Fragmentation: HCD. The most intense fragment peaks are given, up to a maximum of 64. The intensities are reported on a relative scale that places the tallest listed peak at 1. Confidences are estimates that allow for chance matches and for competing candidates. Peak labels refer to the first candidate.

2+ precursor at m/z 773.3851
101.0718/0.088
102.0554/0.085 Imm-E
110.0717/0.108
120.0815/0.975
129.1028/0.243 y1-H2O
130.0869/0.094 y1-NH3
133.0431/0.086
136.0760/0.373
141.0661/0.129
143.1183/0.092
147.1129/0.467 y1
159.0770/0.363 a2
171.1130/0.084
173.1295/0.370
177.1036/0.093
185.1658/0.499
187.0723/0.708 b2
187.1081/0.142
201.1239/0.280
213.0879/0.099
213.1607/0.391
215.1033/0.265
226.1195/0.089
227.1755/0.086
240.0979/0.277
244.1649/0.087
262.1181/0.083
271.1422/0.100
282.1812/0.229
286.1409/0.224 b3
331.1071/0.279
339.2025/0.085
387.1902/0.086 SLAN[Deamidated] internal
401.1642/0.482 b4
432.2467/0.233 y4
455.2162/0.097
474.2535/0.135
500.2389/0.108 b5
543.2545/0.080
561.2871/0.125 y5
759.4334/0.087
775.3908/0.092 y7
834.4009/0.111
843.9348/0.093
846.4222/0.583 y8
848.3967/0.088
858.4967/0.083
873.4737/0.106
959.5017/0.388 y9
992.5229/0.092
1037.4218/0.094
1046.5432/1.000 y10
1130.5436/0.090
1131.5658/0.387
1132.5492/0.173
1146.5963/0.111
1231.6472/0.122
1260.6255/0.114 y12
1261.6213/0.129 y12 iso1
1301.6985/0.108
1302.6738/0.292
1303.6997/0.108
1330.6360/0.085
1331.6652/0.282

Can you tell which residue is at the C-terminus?
K (lysine).

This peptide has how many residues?
15 residues.

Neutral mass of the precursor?
1544.756 Da = 2 × (m/z − 1.00728).

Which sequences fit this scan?
GEVDVSLAN[Deamidated]VEGDLK
Reliability: very strong

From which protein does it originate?
Neuroblast differentiation-associated protein AHNAK (AHNAK, Q09666), residues 3235 to 3249.